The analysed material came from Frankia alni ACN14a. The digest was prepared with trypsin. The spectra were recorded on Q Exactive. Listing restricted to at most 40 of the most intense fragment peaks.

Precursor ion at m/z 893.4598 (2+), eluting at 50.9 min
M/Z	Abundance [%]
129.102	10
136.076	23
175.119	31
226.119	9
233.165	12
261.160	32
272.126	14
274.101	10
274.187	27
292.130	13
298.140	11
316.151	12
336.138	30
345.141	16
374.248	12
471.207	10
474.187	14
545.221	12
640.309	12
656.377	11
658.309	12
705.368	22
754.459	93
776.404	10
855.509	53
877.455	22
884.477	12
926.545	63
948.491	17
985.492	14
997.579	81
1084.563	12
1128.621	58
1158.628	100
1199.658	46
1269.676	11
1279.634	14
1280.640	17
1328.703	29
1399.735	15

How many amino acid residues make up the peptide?
Length: 18 residues.

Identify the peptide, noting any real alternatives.
LSDAAEAMAATPGALQLR [very strong, 99%]

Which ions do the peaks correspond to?
175.119 (y1), 754.459 (y7), 855.509 (y8), 926.545 (y9), 997.579 (y10), 1128.621 (y11), 1199.658 (y12), 1328.703 (y13), 1399.735 (y14), 316.151 (b3), 658.309 (b7), 298.140 (b3-H2O), 226.119 (int PGA), 272.126 (int AAE), 274.101 (int SDA), 345.141 (int SDAA)